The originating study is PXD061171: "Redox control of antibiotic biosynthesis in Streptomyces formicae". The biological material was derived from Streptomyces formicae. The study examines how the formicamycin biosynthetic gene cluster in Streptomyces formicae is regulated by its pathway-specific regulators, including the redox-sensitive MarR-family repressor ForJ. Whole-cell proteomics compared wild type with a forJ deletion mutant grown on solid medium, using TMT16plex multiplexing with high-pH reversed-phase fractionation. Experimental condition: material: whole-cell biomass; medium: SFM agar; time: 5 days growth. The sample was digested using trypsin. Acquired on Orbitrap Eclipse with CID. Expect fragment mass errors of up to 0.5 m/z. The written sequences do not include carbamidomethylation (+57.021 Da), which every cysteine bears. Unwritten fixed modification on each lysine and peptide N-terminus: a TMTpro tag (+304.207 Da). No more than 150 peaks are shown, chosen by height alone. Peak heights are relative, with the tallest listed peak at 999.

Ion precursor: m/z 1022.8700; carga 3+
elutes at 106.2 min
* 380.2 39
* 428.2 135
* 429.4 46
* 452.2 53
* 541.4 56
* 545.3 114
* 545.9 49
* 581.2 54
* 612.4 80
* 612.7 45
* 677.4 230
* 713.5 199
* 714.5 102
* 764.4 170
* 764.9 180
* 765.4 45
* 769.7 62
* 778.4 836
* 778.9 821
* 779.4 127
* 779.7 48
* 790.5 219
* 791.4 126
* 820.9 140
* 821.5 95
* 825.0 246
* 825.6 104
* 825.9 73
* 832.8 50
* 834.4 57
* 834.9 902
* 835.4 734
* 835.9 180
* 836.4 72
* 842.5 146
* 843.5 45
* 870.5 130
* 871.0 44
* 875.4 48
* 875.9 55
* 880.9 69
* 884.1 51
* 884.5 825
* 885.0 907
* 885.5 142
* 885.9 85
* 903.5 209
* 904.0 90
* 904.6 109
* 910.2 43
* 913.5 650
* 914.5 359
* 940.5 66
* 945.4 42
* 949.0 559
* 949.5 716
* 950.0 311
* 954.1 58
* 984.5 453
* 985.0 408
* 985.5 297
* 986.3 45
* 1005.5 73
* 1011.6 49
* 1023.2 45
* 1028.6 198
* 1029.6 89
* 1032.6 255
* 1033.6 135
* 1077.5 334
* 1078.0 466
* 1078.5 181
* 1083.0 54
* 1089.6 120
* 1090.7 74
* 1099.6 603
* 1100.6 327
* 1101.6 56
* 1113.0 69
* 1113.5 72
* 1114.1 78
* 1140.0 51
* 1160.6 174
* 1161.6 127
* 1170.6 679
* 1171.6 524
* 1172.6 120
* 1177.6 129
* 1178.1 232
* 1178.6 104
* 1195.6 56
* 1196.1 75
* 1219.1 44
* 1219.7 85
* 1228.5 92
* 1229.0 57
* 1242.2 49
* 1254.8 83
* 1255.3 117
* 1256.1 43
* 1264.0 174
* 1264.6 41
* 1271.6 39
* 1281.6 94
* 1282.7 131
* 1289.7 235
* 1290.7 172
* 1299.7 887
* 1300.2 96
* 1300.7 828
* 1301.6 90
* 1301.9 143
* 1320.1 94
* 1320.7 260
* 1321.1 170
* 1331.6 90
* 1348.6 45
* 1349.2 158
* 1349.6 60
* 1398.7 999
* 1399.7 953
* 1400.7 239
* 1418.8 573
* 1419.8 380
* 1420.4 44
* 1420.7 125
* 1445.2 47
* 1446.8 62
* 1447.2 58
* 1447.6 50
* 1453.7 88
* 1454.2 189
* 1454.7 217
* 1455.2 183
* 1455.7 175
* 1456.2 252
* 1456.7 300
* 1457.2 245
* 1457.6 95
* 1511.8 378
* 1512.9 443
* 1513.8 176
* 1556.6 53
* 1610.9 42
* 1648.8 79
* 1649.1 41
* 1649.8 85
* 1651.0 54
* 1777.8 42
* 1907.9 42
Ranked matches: {"TAAELLEGAEEHLVEAADAETALGPVR": "99%"}
Calculated monoisotopic mass: 3065.5842 Da | Share of listed intensity explained: 55% | Bond coverage: 23 of 26 | Precursor neutral mass: 3065.588 Da
Fragment matches:
y4	428.2
y5	541.4
y6	612.4
y7	713.5
y8	842.5
y9	913.5
y10	1028.6
y11	1099.6
y12	1170.6
y13	1299.7
y14	1398.7
y15	1511.8
y16	1648.8
y16^2	825.0
y17	1777.8
y18^2	954.1
y23^2	1195.6
y26^2	1331.6
b4	677.4
b5	790.5
b6	903.5
b7	1032.6
b8	1089.6
b9	1160.6
b10	1289.7
b11	1418.8
b12^2	778.4
b13^2	834.9
b14^2	884.5
b15^2	949.5
b16^2	984.5
b18^2	1078.0
b19^2	1113.0
b20^2	1178.1
b23^2	1320.7
b24^2	1349.2
b26^2	1446.8
y13-NH3	1282.7
b21-H2O^2	1219.1
b22-H2O^2	1254.8
y7 M+1	714.5
b5 M+1	791.4
y8 M+1	843.5
y9 M+1	914.5
y10 M+1	1029.6
b7 M+1	1033.6
b8 M+1	1090.7
y11 M+1	1100.6
b9 M+1	1161.6
y12 M+1	1171.6
b10 M+1	1290.7
y14 M+1	1399.7
b11 M+1	1419.8
y15 M+1	1512.9